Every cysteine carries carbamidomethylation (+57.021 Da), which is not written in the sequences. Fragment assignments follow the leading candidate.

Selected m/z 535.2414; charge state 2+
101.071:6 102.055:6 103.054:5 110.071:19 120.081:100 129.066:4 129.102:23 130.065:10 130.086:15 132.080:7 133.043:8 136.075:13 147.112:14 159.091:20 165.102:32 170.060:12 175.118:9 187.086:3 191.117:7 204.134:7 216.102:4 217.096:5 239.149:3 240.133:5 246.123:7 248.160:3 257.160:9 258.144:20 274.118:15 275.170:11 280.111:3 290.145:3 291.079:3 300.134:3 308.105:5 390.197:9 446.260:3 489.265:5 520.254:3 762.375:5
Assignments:
- 147.112: y1
- 275.170: y2
- 390.197: y3
- 489.265: y4
- 762.375: y6
- 308.105: b2
- 129.102: y1-18
- 130.086: y1-17
- 257.160: y2-18
- 258.144: y2-17
- 280.111: a2
- 246.123: internal-SW-28
- 274.118: internal-SW
- 101.071: imm. Q
- 120.081: imm. F
- 133.043: imm. C(cam)
- 159.091: imm. W
Peptide: FCSWVDQK
Chance of being right: 0.99
Runners-up: -
Mods: only the fixed ones
Formula: C48H68N12O14S
Calculated monoisotopic mass: 1068.4699 Da
Precursor mass error: -1.5 ppm
Explained intensity: 62%
Bond coverage: 5 of 7
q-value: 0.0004
Source protein: Phosphoglycerate mutase (Bpgm, Q7TP58)
Residues: 22-29
Taxon: Rattus norvegicus
Precursor neutral mass: 1068.468 Da

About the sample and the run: Sample organism: Rattus norvegicus. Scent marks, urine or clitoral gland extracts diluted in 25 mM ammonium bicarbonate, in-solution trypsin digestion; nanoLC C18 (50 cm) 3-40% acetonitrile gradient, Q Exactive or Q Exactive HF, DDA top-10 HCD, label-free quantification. The sample: method: nanoLC-MS/MS, data-dependent acquisition, label-free. Protease: trypsin.